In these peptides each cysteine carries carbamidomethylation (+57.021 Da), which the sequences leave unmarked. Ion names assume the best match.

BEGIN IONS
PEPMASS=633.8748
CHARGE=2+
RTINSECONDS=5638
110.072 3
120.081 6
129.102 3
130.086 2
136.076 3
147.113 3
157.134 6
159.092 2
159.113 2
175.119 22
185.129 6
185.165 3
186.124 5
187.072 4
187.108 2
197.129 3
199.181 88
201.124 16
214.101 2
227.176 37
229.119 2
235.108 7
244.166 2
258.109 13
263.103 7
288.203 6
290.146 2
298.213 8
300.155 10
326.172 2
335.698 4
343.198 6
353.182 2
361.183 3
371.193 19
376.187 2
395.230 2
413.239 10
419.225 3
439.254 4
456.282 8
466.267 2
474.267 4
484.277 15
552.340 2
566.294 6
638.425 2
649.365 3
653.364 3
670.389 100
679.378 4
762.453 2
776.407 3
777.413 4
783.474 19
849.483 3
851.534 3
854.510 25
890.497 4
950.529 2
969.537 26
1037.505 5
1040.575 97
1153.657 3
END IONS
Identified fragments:
175.119: y1 +R
290.146: y2 +D
361.183: y3 +A
474.267: y4 +L
670.389: y6 +PV
335.698: y6 2+
783.474: y7 +L
854.510: y8 +A
969.537: y9 +D
1040.575: y10 +A
1153.657: y11 +I
227.176: b2 +LI
298.213: b3 +A
413.239: b4 +D
484.277: b5 +A
653.364: y6-NH3
395.230: b4-H2O
466.267: b5-H2O
199.181: a2
456.282: a5
157.134: internal IA-CO
185.129: internal IA
187.072: internal AD
197.129: internal PV
258.109: internal ADA
300.155: internal IAD
371.193: internal IADA
Possible identities: {"LIADALPVLADR": 0.99}
PTMs: none | Precursor error: +0.6 ppm | Cleavages seen: 10 of 11 | From protein: Plakophilin-1 (PKP1, Q13835) | Protein positions: 367-378 | Precursor neutral mass: 1265.735 Da

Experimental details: Sample: Homo sapiens. Sample details: material: saliva; clinical group: healthy; fraction: 3. Fragmentation was carried out by HCD.